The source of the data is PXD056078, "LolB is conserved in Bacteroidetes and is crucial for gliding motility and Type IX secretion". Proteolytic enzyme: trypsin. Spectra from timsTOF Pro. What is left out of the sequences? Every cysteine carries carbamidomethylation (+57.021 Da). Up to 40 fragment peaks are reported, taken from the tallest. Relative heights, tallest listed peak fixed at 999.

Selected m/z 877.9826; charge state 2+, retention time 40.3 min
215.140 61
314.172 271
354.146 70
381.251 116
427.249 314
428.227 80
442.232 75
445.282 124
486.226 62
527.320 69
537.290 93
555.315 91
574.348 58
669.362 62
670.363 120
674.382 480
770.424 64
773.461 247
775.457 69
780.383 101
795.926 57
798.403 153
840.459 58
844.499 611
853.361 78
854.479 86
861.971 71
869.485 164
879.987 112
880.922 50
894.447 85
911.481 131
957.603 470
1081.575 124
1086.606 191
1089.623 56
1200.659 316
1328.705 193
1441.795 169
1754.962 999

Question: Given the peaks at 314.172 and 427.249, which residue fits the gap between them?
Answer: Taking the difference yields 113.077, in agreement with leucine or isoleucine (L/I), residue mass 113.084.

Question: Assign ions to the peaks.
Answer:
m/z 445.28: y4
m/z 674.38: y6
m/z 773.46: y7
m/z 844.50: y8
m/z 1086.61: y10
m/z 1200.66: y11
m/z 1328.71: y12
m/z 1441.80: y13
m/z 314.17: b3
m/z 427.25: b4
m/z 555.32: b5
m/z 669.36: b6
m/z 798.40: b7
m/z 911.48: b8
m/z 1081.58: b10
m/z 780.38: b7-18
m/z 894.45: b8-17
m/z 215.14: a2
m/z 527.32: a5
m/z 869.49: prec-17(2+)
m/z 1754.96: prec

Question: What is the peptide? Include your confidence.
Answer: EIALQNEIAVTQAINK, 0.99